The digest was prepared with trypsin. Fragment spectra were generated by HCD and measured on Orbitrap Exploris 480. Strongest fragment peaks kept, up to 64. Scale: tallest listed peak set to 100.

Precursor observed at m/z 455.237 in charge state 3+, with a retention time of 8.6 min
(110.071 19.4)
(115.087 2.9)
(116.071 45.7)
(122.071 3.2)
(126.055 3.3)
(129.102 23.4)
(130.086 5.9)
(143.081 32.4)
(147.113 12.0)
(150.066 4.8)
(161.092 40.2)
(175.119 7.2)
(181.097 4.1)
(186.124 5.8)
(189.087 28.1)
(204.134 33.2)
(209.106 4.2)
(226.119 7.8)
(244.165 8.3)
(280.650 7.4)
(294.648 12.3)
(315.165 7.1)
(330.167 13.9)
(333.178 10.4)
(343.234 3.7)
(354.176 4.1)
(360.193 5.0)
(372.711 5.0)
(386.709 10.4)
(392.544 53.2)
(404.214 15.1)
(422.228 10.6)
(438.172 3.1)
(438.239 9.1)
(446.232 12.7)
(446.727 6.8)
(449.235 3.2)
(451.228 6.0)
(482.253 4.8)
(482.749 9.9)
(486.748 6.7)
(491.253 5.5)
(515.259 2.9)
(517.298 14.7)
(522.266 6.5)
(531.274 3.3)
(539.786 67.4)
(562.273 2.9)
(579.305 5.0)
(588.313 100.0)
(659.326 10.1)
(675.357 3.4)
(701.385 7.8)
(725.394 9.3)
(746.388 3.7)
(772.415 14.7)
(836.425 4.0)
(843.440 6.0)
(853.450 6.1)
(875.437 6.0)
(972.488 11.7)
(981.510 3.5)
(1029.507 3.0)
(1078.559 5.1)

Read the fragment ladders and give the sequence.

For the precursor at m/z 455.237 in charge state 3+, the neutral mass is 1362.689 Da.

y series, C-terminal end first, starting from the mass of water plus a proton (19.018):
y1 147.113: +128.095 = K
y2 204.134: +57.021 = G
y3 333.178: +129.044 = E
y4 404.214: +71.036 = A
y5 517.298: +113.084 = L/I
y7 725.394: +208.096 = possibly A + H (order not shown)
y8 853.450: +128.056 = Q
y9 981.510: +128.060 = Q
y10 1078.559: +97.049 = P
From the last y ion to the intact peptide (MH+): 285.14 = possibly E + R, or V + W (order not shown)

The steps fix [285.14]PQQ[208.096]LAEGK, where a mass stands for residues that they leave open. Mass does not tell L from I, so L stands for either.

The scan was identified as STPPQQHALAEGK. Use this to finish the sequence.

The gap of 285.14 is STP, calculated 285.132.
The gap of 208.096 is HA, calculated 208.096.
Whole peptide: calculated 1362.689 Da, measured 1362.689.

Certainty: 99%
Fragment assignments: y11++ (588.313); y10++ (539.786); y11+++ (392.544); a2 (161.092); y2 (204.134); b2 (189.087); y1-H2O (129.102); immonium H (110.071); y4 (404.214); y5 (517.298); y1 (147.113); y3 (333.178); internal PPQQHA (659.326); y9-NH3++ (482.749); y7 (725.394); internal PQ (226.119); y3-H2O (315.165); y8 (853.450); internal PPQQ (451.228); y1-NH3 (130.086); y2-H2O (186.124); y10 (1078.559); y10+++ (360.193); y11-H2O++ (579.305); y9-H2O++ (482.253); internal PQQ (354.176); y8-NH3 (836.425); y9 (981.510); internal PQQHAL (675.357); y10-NH3++ (531.274); precursor-H2O+++ (449.235); internal PQQHA (562.273)